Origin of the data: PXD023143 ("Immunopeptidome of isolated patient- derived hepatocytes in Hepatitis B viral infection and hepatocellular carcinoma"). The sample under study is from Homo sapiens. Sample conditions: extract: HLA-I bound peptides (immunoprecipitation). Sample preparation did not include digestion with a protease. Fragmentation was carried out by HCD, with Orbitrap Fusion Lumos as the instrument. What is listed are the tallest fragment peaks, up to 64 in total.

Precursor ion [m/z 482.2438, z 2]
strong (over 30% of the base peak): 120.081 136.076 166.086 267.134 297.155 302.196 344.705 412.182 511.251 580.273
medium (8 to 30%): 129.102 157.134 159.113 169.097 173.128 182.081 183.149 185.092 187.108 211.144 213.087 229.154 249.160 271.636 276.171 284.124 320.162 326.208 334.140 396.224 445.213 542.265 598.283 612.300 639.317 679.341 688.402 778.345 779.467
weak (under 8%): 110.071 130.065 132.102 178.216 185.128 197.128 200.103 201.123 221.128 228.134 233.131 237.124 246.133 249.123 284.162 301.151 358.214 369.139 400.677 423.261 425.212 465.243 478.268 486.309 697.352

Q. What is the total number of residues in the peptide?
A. Its length is 9 residues.

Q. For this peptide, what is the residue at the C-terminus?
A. Residue: phenylalanine (F).

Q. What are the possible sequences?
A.
- DPAQVSVTF (0.99)

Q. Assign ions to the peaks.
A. {"166.086": "y1", "120.081": "imm F", "412.182": "b4", "267.134": "y2", "297.155": "internal-PAQ", "511.251": "b5", "580.273": "b6-H2O", "598.283": "b6", "396.224": "internal-PAQV", "284.124": "b3", "185.092": "a2", "679.341": "b7-H2O", "213.087": "b2", "173.128": "internal-VT-CO", "159.113": "internal-VS-CO", "169.097": "internal-PA", "187.108": "internal-VS", "249.123": "y2-H2O", "200.103": "internal-AQ", "201.123": "internal-VT", "697.352": "b7", "228.134": "internal-QV"}

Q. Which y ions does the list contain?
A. y1 and y2.

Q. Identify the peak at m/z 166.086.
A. The identity of the m/z 166.086 peak is y1: the last residue (F), charge 1+.

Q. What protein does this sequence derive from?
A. Zinc finger protein 805 (ZNF805, Q5CZA5), residues 7 to 15.